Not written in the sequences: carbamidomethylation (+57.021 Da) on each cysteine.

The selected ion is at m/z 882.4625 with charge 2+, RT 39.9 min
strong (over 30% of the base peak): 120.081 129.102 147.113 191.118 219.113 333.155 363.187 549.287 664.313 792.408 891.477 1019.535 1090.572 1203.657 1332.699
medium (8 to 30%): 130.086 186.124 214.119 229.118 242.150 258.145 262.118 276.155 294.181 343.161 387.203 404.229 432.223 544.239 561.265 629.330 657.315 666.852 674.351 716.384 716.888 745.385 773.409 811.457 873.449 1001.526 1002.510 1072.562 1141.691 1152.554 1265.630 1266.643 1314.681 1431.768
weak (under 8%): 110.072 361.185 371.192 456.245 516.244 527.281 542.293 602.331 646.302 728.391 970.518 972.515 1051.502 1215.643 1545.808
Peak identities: {"147.11": "y1+", "276.16": "y2+", "363.19": "y3+", "549.29": "y5+", "664.31": "y6+", "792.41": "y7+", "891.48": "y8+", "1019.54": "y9+", "1090.57": "y10+", "1203.66": "y11+", "602.33": "y11++", "1332.70": "y12+", "666.85": "y12++", "1431.77": "y13+", "716.38": "y13++", "1545.81": "y14+", "773.41": "y14++", "219.11": "b2+", "333.16": "b3+", "432.22": "b4+", "561.27": "b5+", "674.35": "b6+", "745.39": "b7+", "873.45": "b8+", "972.52": "b9+", "1215.64": "b11+", "129.10": "y1-H2O+", "130.09": "y1-NH3+", "258.15": "y2-H2O+", "646.30": "y6-H2O+", "1001.53": "y9-H2O+", "1002.51": "y9-NH3+", "1072.56": "y10-H2O+", "1314.68": "y12-H2O+", "544.24": "b5-NH3+", "542.29": "b10-NH3++", "191.12": "a2+", "404.23": "a4+", "186.12": "int NV-CO", "214.12": "int NV", "229.12": "int VE", "262.12": "int FN", "343.16": "int NVE", "361.19": "int FNV", "456.25": "int NVEL", "120.08": "imm(F)", "716.89": "y13++ M+1"}
First choice: AFNVELAQVKDSVSEK [confident, 99%]
Modified residues: none
Calculated mass: 1762.9101 Da
Precursor mass error: +0.2 ppm
Intensity explained: 88%
Cleavages seen: 13 of 15
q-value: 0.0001
Protein: NADH dehydrogenase (ubiquinone) complex I, assembly factor 6 (NDUFAF6, Q330K2)
Protein positions: 92-107
Taxon: Homo sapiens
Observed mass: 1762.910 Da
Order not fixed by the main ion series: A1-F2, S12-V13

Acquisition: Species: Homo sapiens. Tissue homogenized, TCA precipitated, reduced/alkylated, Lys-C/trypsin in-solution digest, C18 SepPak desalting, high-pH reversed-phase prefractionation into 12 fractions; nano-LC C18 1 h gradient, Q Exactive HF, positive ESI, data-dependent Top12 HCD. Sample details: material: right atrium biopsy; clinical group: mitral valve regurgitation; fraction: 2. The peptides result from digestion with trypsin. Dissociation method: HCD.